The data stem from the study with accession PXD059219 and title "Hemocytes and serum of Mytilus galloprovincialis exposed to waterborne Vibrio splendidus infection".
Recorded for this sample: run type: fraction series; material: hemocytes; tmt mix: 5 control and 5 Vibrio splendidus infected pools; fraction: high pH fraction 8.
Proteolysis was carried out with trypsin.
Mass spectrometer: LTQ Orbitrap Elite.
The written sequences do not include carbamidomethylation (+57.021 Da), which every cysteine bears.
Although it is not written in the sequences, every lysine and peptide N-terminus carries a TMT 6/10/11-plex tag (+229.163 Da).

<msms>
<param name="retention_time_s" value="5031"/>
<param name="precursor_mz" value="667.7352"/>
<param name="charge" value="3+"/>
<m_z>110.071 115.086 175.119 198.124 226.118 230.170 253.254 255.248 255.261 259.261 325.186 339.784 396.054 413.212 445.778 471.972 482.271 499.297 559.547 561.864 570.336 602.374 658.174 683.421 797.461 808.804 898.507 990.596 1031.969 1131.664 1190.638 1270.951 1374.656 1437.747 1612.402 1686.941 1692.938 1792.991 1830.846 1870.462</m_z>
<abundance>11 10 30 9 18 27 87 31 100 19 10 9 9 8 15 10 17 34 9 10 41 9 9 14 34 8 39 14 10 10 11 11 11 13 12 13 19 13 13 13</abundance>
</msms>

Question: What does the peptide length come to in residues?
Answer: 14 residues long.

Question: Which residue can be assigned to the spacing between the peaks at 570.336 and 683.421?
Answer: Gap 113.085: leucine or isoleucine (L/I), residue mass 113.084.

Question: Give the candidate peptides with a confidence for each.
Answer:
  KSTNTLTNIAPQVR (near certain, 99%)

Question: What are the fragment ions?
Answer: 175.12 (y1) | 499.30 (y4) | 570.34 (y5) | 683.42 (y6) | 797.46 (y7) | 898.51 (y8) | 990.60 (b5) | 482.27 (y4-17) | 325.19 (internal PQV) | 230.17 (whole tag)

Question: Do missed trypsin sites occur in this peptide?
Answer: Yes: after K1 (1 in all).